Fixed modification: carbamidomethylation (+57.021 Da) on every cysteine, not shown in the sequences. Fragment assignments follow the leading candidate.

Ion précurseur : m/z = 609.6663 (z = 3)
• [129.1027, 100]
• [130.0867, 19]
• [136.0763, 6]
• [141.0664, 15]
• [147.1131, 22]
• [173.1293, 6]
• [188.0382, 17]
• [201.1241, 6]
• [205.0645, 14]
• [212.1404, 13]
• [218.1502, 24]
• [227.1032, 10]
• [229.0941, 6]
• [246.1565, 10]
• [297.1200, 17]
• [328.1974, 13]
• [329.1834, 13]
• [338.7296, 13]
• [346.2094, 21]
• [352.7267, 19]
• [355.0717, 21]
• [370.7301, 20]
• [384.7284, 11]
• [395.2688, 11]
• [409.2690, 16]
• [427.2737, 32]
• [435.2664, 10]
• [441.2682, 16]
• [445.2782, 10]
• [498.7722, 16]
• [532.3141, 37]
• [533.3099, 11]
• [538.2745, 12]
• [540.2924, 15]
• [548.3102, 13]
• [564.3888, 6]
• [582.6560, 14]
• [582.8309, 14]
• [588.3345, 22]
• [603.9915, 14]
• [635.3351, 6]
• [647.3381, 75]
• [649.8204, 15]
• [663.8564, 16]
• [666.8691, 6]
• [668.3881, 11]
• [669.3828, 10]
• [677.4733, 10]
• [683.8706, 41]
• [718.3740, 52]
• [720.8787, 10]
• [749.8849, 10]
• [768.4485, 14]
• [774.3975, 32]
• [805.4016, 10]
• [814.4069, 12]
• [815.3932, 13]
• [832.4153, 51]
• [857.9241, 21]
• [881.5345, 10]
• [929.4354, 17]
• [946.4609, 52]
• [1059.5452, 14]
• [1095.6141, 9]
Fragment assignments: {"147.1131": "y1", "218.1502": "y2", "346.2094": "y3", "445.2782": "y4", "532.3141": "y5", "647.3381": "y6", "718.3740": "y7", "832.4153": "y8", "946.4609": "y9", "1059.5452": "y10", "683.8706": "y13++", "205.0645": "b2", "768.4485": "b7", "384.7284": "b7++", "881.5345": "b8", "441.2682": "b8++", "129.1027": "y1-H2O", "130.0867": "y1-NH3", "201.1241": "y2-NH3", "328.1974": "y3-H2O", "329.1834": "y3-NH3", "814.4069": "y8-H2O", "815.3932": "y8-NH3", "929.4354": "y9-NH3", "141.0664": "b2-CH4SO", "540.2924": "b5-H2O", "588.3345": "parent-CH4SO+++", "603.9915": "parent-NH3+++", "229.0941": "int NN"}
Possible sequences:
1) GM[Oxidation]KKPPLLNNADSVQAK [near certain]
Theoretical neutral mass: 1825.9720 Da
Matched intensity: 61%
Bonds covered: 12 of 16
From protein: Poly [ADP-ribose] polymerase 1 (PARP1, P09874)
Position in protein: 745-761
Species: Homo sapiens

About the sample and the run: The origin of the sample is Homo sapiens. Conditions of this sample: treatment: SP1 motif DNA; method: label-free; reduction/alkylation: TCEP and MMTS. Fragmentation = HCD.